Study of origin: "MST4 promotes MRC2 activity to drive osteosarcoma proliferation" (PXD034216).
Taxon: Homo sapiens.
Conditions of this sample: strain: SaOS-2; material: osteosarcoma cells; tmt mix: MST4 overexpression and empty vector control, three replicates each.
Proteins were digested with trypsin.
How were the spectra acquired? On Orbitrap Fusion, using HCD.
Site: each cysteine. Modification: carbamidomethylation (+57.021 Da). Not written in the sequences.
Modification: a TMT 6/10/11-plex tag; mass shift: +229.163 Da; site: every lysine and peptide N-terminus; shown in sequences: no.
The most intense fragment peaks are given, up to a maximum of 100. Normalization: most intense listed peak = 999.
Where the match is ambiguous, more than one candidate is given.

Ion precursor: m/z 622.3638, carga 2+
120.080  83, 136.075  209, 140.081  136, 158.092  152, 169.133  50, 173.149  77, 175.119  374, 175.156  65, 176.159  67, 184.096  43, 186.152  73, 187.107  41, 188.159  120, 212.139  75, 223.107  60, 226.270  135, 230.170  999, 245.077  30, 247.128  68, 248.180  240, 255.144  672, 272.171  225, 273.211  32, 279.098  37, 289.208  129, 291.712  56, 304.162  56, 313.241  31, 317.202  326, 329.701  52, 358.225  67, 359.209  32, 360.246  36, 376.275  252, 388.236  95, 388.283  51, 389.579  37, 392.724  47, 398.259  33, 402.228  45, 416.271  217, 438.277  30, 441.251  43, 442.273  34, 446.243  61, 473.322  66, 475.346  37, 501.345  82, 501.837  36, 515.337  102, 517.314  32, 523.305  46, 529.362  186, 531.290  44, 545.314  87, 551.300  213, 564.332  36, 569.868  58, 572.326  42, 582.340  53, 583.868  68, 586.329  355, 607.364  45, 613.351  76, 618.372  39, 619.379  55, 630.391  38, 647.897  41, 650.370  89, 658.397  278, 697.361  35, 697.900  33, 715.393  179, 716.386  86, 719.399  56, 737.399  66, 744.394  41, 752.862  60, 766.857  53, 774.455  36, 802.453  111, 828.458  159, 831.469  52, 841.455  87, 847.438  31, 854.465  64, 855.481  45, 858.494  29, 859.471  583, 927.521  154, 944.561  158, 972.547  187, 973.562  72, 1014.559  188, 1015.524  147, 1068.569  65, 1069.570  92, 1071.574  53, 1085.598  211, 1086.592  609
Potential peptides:
1) SVLEGSGLPR [0.99]
Elemental formula: C51[13C]4H95N14[15N]O17
Theoretical neutral mass: 1242.7135 Da
Error: -0.4 ppm
Intensity explained: 46%
Stretches of unproven order: L3-E4, G5-S6
Peaks accounted for: 158.09 y1-NH3; 175.12 y1; 230.17 intact tag; 255.14 y2-NH3; 272.17 y2; 289.21 a1; 317.20 b1; 398.26 b2-H2O; 416.27 b2; 442.27 y4; 586.33 y6; 613.35 prec-H2O²⁺; 658.40 b4; 697.36 y7-H2O; 774.46 a6; 802.45 b6; 828.46 y8; 841.46 b7-H2O; 859.47 b7; 927.52 y9; 944.56 a8; 972.55 b8